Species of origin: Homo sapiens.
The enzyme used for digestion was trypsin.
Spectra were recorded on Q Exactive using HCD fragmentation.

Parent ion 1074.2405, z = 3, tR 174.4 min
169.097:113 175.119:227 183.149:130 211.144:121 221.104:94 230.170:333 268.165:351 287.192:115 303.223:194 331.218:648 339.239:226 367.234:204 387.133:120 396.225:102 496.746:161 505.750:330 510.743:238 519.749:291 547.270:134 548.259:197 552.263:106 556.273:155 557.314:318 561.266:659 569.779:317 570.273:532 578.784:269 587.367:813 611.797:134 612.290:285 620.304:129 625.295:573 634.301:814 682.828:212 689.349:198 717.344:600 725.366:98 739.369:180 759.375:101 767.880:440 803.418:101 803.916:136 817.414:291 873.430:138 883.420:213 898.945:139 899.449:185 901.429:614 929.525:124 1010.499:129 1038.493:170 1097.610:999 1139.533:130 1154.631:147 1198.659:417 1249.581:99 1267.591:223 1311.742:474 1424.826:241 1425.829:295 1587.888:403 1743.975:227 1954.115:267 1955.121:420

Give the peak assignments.
mz,ion
175.12,y1
587.37,y4
929.53,y7
1097.61,y9
1198.66,y10
1311.74,y11
1424.83,y12
1587.89,y13
1743.98,y15
1954.12,y17
331.22,b1
557.31,b3
717.34,b4
901.43,b6
1038.49,b7
519.75,b7(2+)
1139.53,b8
570.27,b8(2+)
1267.59,b9
634.30,b9(2+)
682.83,b10(2+)
739.37,b11(2+)
767.88,b12(2+)
817.41,b13(2+)
898.95,b14(2+)
883.42,b6-18
510.74,b7-18(2+)
561.27,b8-18(2+)
1249.58,b9-18
625.30,b9-18(2+)
303.22,a1
689.35,a4
873.43,a6
1010.50,a7
169.10,int. PA
183.15,int. PL-28
211.14,int. PL
268.17,int. PLG
367.23,int. PLGV
387.13,int. PEC[Carbamidomethyl]
396.23,int. QPLG
230.17,whole tag
899.45,b14(2+) 13C
1425.83,y12 13C
1955.12,y17 13C

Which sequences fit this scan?
[TMT6plex]-TPEC[Carbamidomethyl]PSHTQPLGVYLLTPAVQDLWLR
Estimated confidence: 0.99
Alternatives: none close

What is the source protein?
Immunoglobulin delta heavy chain (P0DOX3), residues 287 to 312 (not unique: other genes encoding it, 1).

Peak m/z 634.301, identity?
The ion b9(2+) accounts for m/z 634.301: the first 9 residues (TPECPSHTQ), charge 2+.